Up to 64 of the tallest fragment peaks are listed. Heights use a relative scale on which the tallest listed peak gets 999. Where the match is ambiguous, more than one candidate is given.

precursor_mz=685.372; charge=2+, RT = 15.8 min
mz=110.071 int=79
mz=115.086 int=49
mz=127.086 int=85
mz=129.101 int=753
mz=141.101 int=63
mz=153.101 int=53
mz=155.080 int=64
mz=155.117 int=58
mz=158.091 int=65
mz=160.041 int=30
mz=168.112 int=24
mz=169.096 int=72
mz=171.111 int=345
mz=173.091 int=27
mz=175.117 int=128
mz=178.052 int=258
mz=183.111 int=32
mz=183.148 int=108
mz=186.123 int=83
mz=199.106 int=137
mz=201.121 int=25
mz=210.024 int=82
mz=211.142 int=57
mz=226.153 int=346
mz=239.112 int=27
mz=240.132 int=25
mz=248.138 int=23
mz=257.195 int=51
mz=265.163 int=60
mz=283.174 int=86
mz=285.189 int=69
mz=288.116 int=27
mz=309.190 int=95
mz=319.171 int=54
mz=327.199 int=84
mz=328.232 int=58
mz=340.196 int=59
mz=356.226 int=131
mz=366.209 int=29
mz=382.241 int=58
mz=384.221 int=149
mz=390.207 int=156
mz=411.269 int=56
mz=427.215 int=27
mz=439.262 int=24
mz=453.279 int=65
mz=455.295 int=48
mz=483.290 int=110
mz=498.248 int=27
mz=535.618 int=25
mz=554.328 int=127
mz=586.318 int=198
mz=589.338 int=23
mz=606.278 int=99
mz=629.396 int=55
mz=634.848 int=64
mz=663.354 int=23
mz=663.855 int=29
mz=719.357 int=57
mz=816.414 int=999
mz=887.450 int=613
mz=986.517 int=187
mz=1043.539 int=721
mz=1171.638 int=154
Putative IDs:
- TPKGVAPISEASGR, 99%
PTMs: none; Calculated mass: 1368.7361 Da; Intensity explained: 74%; Cleavages seen: 11 of 13; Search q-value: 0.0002; Taxon: Streptomyces coelicolor; Measured neutral mass: 1368.729 Da; Order taken from the database: S9-E10, S12-G13
Peaks accounted for: [(816.414, "y8"), (1043.539, "y11"), (887.450, "y9"), (226.153, "internal PK"), (171.111, "a2"), (586.318, "y12++"), (986.517, "y10"), (390.207, "y4"), (1171.638, "y12"), (384.221, "b4"), (199.106, "b2"), (356.226, "a4"), (175.117, "y1"), (554.328, "b6"), (483.290, "b5"), (183.148, "internal PI-CO"), (606.278, "y6"), (309.190, "b3-H2O"), (283.174, "internal PKG"), (327.199, "b3"), (186.123, "internal KG"), (169.096, "internal AP"), (285.189, "internal KGV"), (453.279, "internal PKGVA"), (158.091, "y1-NH3"), (634.848, "y13++"), (141.101, "internal AP-CO"), (382.241, "internal PKGV"), (719.357, "y7"), (211.142, "internal PI"), (319.171, "y3"), (455.295, "a5"), (183.111, "internal IS-H2O"), (366.209, "b4-H2O"), (427.215, "internal PISE"), (498.248, "internal PISEA"), (288.116, "internal SEA"), (201.121, "internal IS")]

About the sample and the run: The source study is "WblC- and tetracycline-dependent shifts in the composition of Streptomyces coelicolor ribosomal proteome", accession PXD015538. Source organism: Streptomyces coelicolor A3(2). The study tests whether the antibiotic-responsive transcription factor WblC (WhiB7) changes the protein composition of ribosomes during tetracycline stress in Streptomyces coelicolor. 70S ribosome fractions from untreated wild type, tetracycline-treated wild type and tetracycline-treated ΔwblC cells were compared by label-free quantitative proteomics. The digestion used trypsin. Instrument = Q Exactive; fragmentation = HCD.